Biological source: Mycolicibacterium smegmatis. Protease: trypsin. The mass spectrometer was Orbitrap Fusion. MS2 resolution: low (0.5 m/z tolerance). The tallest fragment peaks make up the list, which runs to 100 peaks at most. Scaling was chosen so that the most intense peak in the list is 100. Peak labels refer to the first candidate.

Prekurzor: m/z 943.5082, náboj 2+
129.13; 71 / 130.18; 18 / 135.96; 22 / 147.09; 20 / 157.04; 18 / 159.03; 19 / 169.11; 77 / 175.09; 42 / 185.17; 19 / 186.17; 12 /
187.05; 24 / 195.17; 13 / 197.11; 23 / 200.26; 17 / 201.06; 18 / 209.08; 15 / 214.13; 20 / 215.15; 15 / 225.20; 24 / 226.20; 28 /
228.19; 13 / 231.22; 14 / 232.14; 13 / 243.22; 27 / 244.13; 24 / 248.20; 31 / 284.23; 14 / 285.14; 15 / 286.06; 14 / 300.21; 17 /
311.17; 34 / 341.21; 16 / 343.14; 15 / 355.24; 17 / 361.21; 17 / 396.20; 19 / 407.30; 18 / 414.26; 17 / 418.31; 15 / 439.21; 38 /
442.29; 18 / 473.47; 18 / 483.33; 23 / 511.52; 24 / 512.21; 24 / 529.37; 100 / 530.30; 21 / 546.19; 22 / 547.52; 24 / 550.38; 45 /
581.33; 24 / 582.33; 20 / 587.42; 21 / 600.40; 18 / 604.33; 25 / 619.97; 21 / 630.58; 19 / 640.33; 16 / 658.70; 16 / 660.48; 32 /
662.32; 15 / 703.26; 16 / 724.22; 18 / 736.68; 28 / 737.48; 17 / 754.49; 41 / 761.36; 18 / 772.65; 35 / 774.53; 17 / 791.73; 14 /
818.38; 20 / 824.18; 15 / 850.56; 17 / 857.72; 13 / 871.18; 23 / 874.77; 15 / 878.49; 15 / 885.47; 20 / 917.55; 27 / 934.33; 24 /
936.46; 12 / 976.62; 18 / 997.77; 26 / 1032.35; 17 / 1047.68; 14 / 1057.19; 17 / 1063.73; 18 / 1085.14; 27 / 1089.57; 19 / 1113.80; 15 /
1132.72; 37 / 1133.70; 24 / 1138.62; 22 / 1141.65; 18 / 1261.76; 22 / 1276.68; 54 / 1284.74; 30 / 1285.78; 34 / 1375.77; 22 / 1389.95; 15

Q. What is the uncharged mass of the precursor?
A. In daltons, 1885.002, from (m/z − 1.00728) × 2.

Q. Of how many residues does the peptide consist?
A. Residues: 17.

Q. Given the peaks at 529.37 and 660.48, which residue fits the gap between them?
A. The observed gap, 131.11, agrees with the residue mass of methionine (M), 131.04.

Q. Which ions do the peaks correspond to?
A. y1-H2O = 129.13 | y1 = 147.09 | b2-H2O = 169.11 | b2 = 187.05 | y2-NH3 = 231.22 | y2 = 248.20 | b3 = 284.23 | a4 = 355.24 | y3 = 361.21 | y5 = 529.37 | y5 M+1 = 530.30 | y6 = 660.48 | b7 = 754.49 | y15++ = 850.56 | y8 = 936.46 | y10 = 1132.72 | y10 M+1 = 1133.70 | y11 = 1261.76 | y12 = 1389.95

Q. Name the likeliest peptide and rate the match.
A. GEPVNKEPVYIMPAITK
Conf.: 0.99
Other contenders: none

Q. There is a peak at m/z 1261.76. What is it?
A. The peak at m/z 1261.76 is the ion y11, which here means the last 11 residues (EPVYIMPAITK), charge 1+.

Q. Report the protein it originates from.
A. D-threitol-binding protein (thpA, A0QYB5), residues 288 to 304.